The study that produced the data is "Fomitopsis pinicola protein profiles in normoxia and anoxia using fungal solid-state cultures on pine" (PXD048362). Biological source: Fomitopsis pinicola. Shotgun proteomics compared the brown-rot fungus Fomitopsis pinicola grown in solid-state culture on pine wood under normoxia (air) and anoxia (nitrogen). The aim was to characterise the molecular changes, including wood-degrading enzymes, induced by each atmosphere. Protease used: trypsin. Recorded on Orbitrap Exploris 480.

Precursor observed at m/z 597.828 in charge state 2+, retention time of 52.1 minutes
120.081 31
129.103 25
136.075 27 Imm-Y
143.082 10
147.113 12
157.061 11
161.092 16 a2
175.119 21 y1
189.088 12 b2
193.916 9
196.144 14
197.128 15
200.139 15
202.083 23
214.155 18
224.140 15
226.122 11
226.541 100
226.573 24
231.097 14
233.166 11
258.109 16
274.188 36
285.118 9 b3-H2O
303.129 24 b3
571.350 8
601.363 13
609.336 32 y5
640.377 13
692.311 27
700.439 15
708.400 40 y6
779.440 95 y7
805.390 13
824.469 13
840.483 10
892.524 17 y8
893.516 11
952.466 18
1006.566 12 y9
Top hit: TSNIAVSAYLR
Assignment confidence: very high, 99%
Chemical formula: C52H87N15O17 | Calculated mass: 1193.6404 Da | Cleavages seen: 6 of 10 | Neutral mass: 1193.641 Da | Residues the ladder does not order: T1-S2, S7-L10